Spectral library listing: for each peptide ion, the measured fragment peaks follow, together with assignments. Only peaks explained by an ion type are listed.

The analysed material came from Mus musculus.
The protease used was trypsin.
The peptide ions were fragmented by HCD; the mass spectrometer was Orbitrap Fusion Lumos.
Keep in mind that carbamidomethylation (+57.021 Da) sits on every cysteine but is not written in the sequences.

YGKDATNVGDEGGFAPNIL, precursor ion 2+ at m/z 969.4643
184.108 4 internal PN-CO
186.123 5 internal GK
200.139 5 internal NI-CO
212.103 83 internal PN
228.134 6 internal NI
245.186 7 y2
283.140 7 internal APN
325.187 56 internal PNI
396.224 9 internal APNI
439.255 9 y4-NH3
456.282 100 y4
464.215 5 b4
527.319 17 y5
535.251 10 b5
618.287 4 b6-H2O
636.300 8 b6
733.318 12 b7-NH3
750.341 7 b7
838.866 6 b17-NH3 2+
847.370 6 b17 2+
849.408 27 b8
894.918 5 b18-H2O 2+
895.411 8 b18-NH3 2+
903.918 12 b18 2+
1021.458 11 b10
1089.512 5 y11
1150.497 5 b11
1247.520 4 b13-NH3
1264.550 5 b13
1411.609 14 b14
1412.612 17 b14 iso1
1454.653 6 a15
1455.660 6 a15 iso1
1464.636 11 b15-H2O
1465.634 22 b15-NH3
1482.647 74 b15
1483.651 90 b15 iso1
Est. probability: 99%